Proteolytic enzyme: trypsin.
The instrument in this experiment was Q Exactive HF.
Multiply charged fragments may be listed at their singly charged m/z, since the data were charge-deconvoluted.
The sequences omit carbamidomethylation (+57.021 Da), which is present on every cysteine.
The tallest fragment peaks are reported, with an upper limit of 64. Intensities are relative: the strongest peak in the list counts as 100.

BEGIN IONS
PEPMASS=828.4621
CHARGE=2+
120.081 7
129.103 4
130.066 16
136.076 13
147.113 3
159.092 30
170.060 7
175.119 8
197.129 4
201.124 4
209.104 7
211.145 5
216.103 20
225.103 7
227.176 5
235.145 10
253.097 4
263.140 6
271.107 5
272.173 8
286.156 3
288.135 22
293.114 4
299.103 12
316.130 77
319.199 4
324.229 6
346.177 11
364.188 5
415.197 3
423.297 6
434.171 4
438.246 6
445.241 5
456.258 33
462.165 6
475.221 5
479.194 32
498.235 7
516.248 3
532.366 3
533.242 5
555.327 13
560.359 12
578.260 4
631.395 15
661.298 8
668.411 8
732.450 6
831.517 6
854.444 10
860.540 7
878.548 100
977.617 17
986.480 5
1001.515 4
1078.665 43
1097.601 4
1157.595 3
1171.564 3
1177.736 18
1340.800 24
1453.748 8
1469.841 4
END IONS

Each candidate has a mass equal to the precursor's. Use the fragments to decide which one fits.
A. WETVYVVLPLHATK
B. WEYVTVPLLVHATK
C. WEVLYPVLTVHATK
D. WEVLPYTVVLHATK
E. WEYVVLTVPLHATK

Choose B, WEYVTVPLLVHATK.

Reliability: 0.99
Explained peaks: 129.103 [y1-H2O], 136.076 [imm(Y)], 147.113 [y1], 159.092 [imm(W)], 197.129 [VP internal], 201.124 [VT internal], 209.104 [HA internal], 211.145 [PL internal], 227.176 [LL internal], 235.145 [YV-CO internal], 263.140 [YV internal], 288.135 [a2], 293.114 [EY internal], 316.130 [b2], 319.199 [y3], 324.229 [PLL internal], 346.177 [YVT-H2O internal], 364.188 [YVT internal], 423.297 [VPLL internal], 438.246 [y4-H2O], 456.258 [y4], 479.194 [b3], 555.327 [y5], 560.359 [PLLVH internal], 578.260 [b4], 631.395 [PLLVHA internal], 661.298 [b5-H2O], 668.411 [y6], 860.540 [y8-H2O], 878.548 [y8], 977.617 [y9], 1078.665 [y10], 1177.736 [y11], 1340.800 [y12], 1469.841 [y13]